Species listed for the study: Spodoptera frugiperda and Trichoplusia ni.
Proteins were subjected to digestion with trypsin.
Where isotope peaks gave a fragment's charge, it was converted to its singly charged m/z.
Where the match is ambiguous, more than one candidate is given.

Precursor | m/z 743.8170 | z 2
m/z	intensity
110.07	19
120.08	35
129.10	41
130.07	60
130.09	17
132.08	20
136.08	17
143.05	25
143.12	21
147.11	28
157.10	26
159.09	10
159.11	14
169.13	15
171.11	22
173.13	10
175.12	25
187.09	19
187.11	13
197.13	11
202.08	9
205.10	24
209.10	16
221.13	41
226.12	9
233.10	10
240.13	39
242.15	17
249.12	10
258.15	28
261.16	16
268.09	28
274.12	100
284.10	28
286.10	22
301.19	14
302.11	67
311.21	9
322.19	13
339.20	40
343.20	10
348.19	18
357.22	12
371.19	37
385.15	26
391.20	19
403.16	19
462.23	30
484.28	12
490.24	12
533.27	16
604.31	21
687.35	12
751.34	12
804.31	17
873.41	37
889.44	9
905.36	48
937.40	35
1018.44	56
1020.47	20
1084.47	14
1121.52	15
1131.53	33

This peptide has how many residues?
13 residues.

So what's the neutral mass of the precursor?
1485.619 Da. Working: subtract the proton mass 1.00728 from the m/z, then multiply by 2.

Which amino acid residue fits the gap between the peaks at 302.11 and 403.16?
gap=101.05; residue=threonine (T); residue mass=101.05

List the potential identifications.
1. DWTFGEM[Oxidation]AANSNK (99%)

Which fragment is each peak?
y1 at 147.11, y2 at 261.16, y3 at 348.19, y4 at 462.23, y5 at 533.27, y6 at 604.31, y7 at 751.34, y9 at 937.40, y10 at 1084.47, b2 at 302.11, b3 at 403.16, y1-H2O at 129.10, y1-NH3 at 130.09, y7-CH4SO at 687.35, y9-CH4SO at 873.41, y10-CH4SO at 1020.47, y11-CH4SO at 1121.52, b2-H2O at 284.10, b3-H2O at 385.15, a2 at 274.12, F immonium at 120.08, W immonium at 159.09

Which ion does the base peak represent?
The ion at m/z 274.12 is a2, corresponding to the first 2 residues (DW), charge 1+, minus CO.

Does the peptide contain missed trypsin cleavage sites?
No.

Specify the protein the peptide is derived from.
Very long-chain fatty acid transport protein (LOC118273026, A0A9R0EMW1, Spodoptera frugiperda), residues 105 to 117; the same sequence is also encoded elsewhere (other genes: 1).

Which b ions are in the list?
b2 and b3.